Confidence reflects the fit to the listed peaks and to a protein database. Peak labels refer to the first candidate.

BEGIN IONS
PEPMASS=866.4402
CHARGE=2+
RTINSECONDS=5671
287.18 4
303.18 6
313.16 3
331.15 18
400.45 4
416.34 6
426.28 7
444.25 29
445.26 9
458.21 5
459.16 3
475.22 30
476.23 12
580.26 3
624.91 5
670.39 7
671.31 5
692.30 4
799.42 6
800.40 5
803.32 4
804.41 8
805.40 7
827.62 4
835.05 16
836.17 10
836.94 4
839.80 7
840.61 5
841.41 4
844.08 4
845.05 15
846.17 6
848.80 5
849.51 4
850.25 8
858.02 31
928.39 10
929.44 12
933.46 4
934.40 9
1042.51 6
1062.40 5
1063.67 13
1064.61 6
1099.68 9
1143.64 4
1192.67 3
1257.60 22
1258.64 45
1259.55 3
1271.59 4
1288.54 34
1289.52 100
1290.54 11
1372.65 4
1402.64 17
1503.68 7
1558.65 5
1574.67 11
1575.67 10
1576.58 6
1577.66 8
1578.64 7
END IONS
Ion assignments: 475.22 -> y3 +NWR, 804.41 -> y6 +LTD, 933.46 -> y7 +E, 1062.40 -> y8 +E, 1288.54 -> y10 +PE, 331.15 -> b1 +[+229.1629]-T, 444.25 -> b2 +I, 670.39 -> b4 +PE, 799.42 -> b5 +E, 928.39 -> b6 +E, 1257.60 -> b9 +LTD, 1271.59 -> y10-NH3, 692.30 -> y11-H2O++, 426.28 -> b2-H2O, 303.18 -> a1, 416.34 -> a2, 445.26 -> b2 isotope, 476.23 -> y3 isotope
Sequence: [+229.1629]-TIPEEELTDNWR (confidence 99%)
Mass error: -1.1 ppm; Matched intensity: 32%; Cleavages seen: 6 of 11; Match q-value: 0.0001; Protein's organism: Homo sapiens; Stretches of unproven order: P3-E4, L7-D9, N10-R12

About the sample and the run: Material from Homo sapiens was analysed. Experimental condition: run type: fraction series; strain: Jurkat; material: cells; health: T-cell acute lymphoblastic leukemia cell line; time: 4 hours; tmt channels: vehicle (DMSO) x3, ALV1 1 µM, ALV2 1 µM; fraction: 6. Proteins were subjected to digestion with trypsin. Mass spectrometer Orbitrap Fusion Lumos, fragmentation CID. Fragment m/z values are accurate only to about 0.5.